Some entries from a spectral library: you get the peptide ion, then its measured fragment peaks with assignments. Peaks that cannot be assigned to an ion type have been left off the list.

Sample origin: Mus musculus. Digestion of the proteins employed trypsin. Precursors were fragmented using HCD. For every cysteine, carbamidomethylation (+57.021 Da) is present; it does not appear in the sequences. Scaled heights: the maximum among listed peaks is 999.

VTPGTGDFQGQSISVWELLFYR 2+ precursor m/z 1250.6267
173.129	30	a2
175.119	118	y1
201.123	38	b2
238.119	26	internal-TPG-H2O
256.129	64	internal-TPG
313.151	39	internal-PGTG
338.182	112	y2
428.178	284	internal-PGTGD
485.252	213	y3
575.246	54	internal-PGTGDF
598.336	156	y4
711.420	154	y5
840.462	133	y6
885.403	27	b9-H2O
903.425	33	b9
1026.542	292	y7
1070.488	74	b11-H2O
1088.502	77	b11
1125.611	91	y8
1141.577	138	y20-H2O^2
1142.067	240	y20-NH3^2
1150.580	999	y20^2
1157.528	31	b12-H2O
1175.537	35	b12
1212.643	382	y9
1242.120	29	parent-NH3^2
1325.731	116	y10
1412.758	271	y11
1540.819	82	y12
1580.827	30	y13-NH3
1597.840	364	y13
1708.873	47	y14-NH3
1725.897	149	y14
1872.976	135	y15
1987.995	37	y16
2045.020	66	y17
2203.091	28	y19
Estimated probability: 99%

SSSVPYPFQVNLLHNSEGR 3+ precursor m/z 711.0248
147.076	38	a2
157.061	50	b2-H2O
175.071	62	b2
175.119	63	y1
217.133	62	internal-PF-CO
232.139	69	y2
233.128	284	internal-PY-CO
244.093	552	b3-H2O
245.128	53	internal-PF
261.123	148	internal-PY
262.102	110	b3
333.178	60	a4
343.161	171	b4-H2O
358.176	28	internal-PYP
361.175	39	b4
373.187	185	internal-PFQ
448.215	40	y4
472.256	52	internal-PFQV
562.255	112	y5
625.318	57	y11-NH3^2
633.303	35	internal-PYPFQ
633.831	66	y11^2
699.310	217	y6
707.364	81	y12^2
732.369	34	internal-PYPFQV
747.380	140	y13-NH3^2
755.891	999	y13^2
812.397	164	y7
837.424	168	y14^2
885.950	336	b16^2
925.484	70	y8
935.495	44	y16^2
1039.529	222	y9
1138.595	176	y10
1266.647	94	y11
1413.728	46	y12
1510.778	139	y13
Estimated probability: 99%

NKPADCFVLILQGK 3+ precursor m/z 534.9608
120.081	999	imm F
129.102	589	y1-H2O
130.086	335	y1-NH3
147.112	490	y1
204.133	193	y2
243.148	196	b2
315.165	171	y3-NH3
445.276	312	y4
558.360	293	y5
671.447	403	y6
833.358	212	b7
Estimated probability: 99%